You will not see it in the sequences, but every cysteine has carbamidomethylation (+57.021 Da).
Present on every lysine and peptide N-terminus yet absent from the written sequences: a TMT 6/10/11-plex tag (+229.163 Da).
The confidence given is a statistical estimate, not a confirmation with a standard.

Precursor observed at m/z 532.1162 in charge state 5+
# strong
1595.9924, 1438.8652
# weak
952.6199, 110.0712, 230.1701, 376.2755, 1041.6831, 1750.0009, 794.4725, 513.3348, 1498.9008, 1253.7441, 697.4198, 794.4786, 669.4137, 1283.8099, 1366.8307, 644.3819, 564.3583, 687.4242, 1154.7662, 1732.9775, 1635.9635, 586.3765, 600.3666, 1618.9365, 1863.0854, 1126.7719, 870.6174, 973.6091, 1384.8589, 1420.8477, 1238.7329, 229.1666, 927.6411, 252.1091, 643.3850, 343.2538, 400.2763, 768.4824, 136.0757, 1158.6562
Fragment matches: {"376.2755": "y1", "513.3348": "y2", "600.3666": "y3", "697.4198": "y4", "794.4725": "y5", "1158.6562": "y8", "400.2763": "b2", "870.6174": "b4", "927.6411": "b5", "1041.6831": "b6", "1154.7662": "b7", "1283.8099": "b8", "1384.8589": "b9", "1498.9008": "b10", "1635.9635": "b11", "1750.0009": "b12", "1863.0854": "b13", "1618.9365": "b11-NH3", "1732.9775": "b12-NH3", "1126.7719": "a7", "110.0712": "immonium H", "230.1701": "whole tag"}
Top hit: VALKGNIETNHNLPPSHK (confidence 99%)
PTMs: only the fixed ones | Precursor error: +0.6 ppm | Matched intensity: 30% | Backbone bonds with an ion: 15 of 17 | Species: Homo sapiens | Stretches of unproven order: V1-A2, L3-K4

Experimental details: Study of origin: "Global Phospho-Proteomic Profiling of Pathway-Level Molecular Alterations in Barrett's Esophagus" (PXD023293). The sample was obtained from Homo sapiens. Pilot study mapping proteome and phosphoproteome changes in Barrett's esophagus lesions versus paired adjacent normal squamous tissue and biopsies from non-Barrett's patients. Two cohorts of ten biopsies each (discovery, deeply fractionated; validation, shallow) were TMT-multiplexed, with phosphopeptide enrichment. The digestion used trypsin. Measurements were performed with Q Exactive HF-X as the instrument. Peaks come from MaxQuant's processed lists, in which most multiply charged fragments are given as 1+.